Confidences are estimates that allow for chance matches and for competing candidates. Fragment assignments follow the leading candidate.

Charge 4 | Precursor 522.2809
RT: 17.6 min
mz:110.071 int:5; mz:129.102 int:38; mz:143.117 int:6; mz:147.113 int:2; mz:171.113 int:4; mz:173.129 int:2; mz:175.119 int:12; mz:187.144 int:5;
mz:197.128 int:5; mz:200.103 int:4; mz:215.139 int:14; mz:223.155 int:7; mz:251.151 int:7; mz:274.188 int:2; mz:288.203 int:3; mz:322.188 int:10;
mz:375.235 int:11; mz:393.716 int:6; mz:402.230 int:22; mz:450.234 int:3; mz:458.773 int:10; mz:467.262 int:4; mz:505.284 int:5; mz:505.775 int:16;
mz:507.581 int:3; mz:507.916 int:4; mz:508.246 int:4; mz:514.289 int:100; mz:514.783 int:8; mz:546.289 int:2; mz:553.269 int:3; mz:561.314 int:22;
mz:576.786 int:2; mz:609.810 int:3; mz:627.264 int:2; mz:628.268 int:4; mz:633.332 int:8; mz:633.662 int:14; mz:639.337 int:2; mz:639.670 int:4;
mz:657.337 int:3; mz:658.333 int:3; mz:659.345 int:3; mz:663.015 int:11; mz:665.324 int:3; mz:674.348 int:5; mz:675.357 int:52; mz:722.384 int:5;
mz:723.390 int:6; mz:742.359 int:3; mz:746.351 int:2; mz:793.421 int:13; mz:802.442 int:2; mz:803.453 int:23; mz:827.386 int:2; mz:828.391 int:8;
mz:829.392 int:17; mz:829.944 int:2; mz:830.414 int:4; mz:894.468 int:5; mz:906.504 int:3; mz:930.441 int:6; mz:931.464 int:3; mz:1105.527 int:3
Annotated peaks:
a2: 143.117
b2: 171.113
y1: 175.119
y2: 288.203
y4: 546.289
y8^2: 553.269
y9^2: 609.810
y15^3: 639.337
y15^3 iso1: 639.670
y10^2: 659.345
y16^3: 663.015
y5: 674.348
y11^2: 723.390
y6: 802.442
y13^2: 829.944
y14^2: 894.468
y8: 1105.527
Interpretation: VAQENVKVIC[Propionamide]EKQEELR
Reliability: 0.40
Not ruled out: none close
Precursor neutral mass: 2085.094 Da

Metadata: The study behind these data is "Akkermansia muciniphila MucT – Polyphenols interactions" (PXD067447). The sample is from Akkermansia muciniphila ATCC BAA-835. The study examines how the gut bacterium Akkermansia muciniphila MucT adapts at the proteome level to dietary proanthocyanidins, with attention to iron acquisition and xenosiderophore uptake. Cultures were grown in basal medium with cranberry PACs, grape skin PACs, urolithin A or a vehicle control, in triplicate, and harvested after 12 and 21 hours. Conditions of this sample: strain: MucT (ATCC BAA-835); material: cells; medium: basal medium; treatment: vehicle control; time: 21 h. Cleavage enzyme: trypsin. The mass spectrometer used was Orbitrap Exploris 480, with HCD as the fragmentation method.